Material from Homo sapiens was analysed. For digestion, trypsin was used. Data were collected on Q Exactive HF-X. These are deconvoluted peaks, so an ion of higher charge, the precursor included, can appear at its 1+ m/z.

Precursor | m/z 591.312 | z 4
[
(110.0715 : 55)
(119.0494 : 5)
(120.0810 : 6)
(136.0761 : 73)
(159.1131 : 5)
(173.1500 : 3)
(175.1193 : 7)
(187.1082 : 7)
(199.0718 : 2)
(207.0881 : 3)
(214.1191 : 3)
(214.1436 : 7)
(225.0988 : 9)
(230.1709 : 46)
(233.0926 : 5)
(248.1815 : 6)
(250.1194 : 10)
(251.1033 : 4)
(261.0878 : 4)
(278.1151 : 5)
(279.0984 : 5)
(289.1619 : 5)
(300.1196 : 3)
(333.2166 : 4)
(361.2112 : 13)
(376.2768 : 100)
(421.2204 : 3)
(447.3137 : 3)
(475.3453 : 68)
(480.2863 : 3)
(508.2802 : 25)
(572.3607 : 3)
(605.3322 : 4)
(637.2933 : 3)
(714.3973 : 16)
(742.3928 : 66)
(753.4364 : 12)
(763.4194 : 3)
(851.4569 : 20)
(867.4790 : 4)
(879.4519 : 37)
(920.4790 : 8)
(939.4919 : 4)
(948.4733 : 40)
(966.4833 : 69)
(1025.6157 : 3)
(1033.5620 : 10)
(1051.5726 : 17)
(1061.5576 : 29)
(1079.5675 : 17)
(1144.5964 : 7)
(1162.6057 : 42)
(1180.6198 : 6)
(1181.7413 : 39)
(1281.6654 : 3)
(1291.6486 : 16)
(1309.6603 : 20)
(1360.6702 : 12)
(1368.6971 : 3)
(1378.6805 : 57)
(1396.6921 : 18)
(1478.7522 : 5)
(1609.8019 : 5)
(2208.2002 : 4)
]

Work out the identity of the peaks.
376.28 (y1+), 136.08 (immonium Y), 966.48 (b6+), 475.35 (y2+), 742.39 (b4+), 1378.68 (b10-H2O+), 110.07 (immonium H), 230.17 (tag ion), 1162.61 (b8-H2O+), 948.47 (b6-H2O+), 879.45 (b5+), 1061.56 (b7-H2O+), 508.28 (b2+), 1309.66 (b9+), 851.46 (a5+), 1396.69 (b10+), 1079.57 (b7+), 1051.57 (a7+), 1291.65 (b9-H2O+), 714.40 (a4+), 361.21 (b1+), 753.44 (y4+), 250.12 (int. NY-CO), 225.10 (int. HS), 187.11 (int. SV), 1180.62 (b8+), 120.08 (immonium F), 279.10 (int. YD), 278.12 (int. NY), 1609.80 (b12+), 159.11 (int. SV-CO), 605.33 (b3+), 867.48 (y5+), 251.10 (int. YD-CO), 333.22 (a1+), 207.09 (int. HS-H2O), 572.36 (y3-H2O+), 1368.70 (a10+), 214.12 (int. VN), 1281.67 (a9+), 480.29 (a2+)

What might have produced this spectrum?
[+229.1629]-MFPHHSITESVNYDVK[+229.1629] [0.99]

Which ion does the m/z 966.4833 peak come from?
It is b6+ at m/z 966.4833: the first 6 residues (MFPHHS), charge 1+.

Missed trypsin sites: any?
There are none.

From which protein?
Nuclear pore complex protein Nup133 (NUP133, Q8WUM0), residues 67 to 82.